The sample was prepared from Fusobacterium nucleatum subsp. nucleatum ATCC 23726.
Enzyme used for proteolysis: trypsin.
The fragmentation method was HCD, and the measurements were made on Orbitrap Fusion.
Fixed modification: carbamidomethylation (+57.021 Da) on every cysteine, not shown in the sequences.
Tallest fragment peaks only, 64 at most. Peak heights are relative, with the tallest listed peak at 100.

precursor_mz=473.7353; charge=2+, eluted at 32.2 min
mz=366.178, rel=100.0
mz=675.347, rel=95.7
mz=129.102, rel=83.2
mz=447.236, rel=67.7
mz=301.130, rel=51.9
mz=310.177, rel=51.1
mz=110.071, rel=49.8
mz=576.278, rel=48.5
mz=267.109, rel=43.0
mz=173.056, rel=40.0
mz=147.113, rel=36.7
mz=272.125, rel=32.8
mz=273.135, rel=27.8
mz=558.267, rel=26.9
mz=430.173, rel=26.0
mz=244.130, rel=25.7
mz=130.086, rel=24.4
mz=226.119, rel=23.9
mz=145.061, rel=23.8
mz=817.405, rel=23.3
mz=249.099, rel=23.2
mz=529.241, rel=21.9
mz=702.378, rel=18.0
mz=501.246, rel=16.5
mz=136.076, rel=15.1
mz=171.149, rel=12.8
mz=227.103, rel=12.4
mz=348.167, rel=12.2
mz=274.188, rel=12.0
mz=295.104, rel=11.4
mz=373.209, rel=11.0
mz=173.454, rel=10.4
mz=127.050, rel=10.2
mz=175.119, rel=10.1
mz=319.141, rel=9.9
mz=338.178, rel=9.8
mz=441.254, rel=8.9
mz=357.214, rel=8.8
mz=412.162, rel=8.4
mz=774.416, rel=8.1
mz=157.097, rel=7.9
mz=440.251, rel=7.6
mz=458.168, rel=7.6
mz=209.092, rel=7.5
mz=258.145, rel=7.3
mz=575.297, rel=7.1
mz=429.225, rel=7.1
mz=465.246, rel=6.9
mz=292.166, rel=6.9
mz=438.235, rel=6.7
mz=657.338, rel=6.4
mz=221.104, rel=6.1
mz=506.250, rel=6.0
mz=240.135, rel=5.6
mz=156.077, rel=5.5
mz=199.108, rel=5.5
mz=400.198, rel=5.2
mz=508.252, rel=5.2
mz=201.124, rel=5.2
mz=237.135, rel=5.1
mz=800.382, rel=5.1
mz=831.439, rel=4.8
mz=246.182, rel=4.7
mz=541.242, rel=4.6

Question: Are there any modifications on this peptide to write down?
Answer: No, none.

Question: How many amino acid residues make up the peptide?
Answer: Number of residues: 8.

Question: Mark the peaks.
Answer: y1 at 147.113; y2 at 310.177; y3 at 447.236; y4 at 576.278; y5 at 675.347; y5++ at 338.178; y6 at 774.416; y7 at 831.439; b2 at 173.056; b3 at 272.125; y1-H2O at 129.102; y1-NH3 at 130.086; y2-H2O at 292.166; y3-H2O at 429.225; y4-H2O at 558.267; y5-H2O at 657.338; a2 at 145.061; a3 at 244.130; GV internal at 157.097; EH-H2O internal at 249.099; EH internal at 267.109; HY-CO internal at 273.135; HY internal at 301.130; VEH-H2O internal at 348.167; VEH internal at 366.178; EHY-H2O internal at 412.162; EHY internal at 430.173; VVEH internal at 465.246; VEHY internal at 529.241; immonium H at 110.071; immonium Y at 136.076

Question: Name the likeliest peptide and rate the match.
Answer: DGVVEHYK
Confidence: very strong